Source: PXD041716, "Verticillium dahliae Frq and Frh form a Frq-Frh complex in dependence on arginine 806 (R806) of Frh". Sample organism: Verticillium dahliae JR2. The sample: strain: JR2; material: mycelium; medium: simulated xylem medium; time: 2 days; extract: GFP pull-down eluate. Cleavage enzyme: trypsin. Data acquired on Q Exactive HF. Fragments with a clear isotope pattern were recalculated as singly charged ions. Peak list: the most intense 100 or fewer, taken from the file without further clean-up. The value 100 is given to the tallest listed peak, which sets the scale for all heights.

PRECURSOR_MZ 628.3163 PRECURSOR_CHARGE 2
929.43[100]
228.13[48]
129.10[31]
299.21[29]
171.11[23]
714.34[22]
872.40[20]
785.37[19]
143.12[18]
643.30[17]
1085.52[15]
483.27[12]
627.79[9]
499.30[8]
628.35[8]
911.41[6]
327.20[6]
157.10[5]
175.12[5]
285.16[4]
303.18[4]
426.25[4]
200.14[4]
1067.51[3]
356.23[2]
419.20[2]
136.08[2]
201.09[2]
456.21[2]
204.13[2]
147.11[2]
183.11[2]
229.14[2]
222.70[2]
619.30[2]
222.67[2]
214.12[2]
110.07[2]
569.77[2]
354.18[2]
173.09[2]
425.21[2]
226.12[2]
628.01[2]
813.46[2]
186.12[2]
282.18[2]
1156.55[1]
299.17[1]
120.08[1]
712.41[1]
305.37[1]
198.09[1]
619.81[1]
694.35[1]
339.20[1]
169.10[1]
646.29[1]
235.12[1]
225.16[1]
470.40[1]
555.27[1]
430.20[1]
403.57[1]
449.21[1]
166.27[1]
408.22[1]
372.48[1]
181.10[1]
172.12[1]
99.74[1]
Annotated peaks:
ion	m/z
y1 +R	175.12
y4 +PGP	426.25
y5 +G	483.27
y6 +C(+57.02)	643.30
y7 +A	714.34
y8 +A	785.37
y9 +S	872.40
y10 +G	929.43
y12 +GV	1085.52
y13 +A	1156.55
b2 +VA	171.11
b3 +G	228.13
b4 +V	327.20
y10-H2O^2	456.21
y12-H2O	1067.51
y13-H2O^2	569.77
a2	143.12
a3	200.14
a4	299.21
internal GV-CO	129.10
internal GV	157.10
internal GVG	214.12
internal AGVG	285.16
b2 M+1	172.12
b3 M+1	229.14
Potential peptides:
#1 VAGVGSAAC(+57.02)GPGPR: 99%
Formula: C51H86N18O17S
Calculated monoisotopic mass: 1254.6139 Da
Mass error: +3.3 ppm
Matched intensity: 81%
Order not shown by the fragments: P11-P13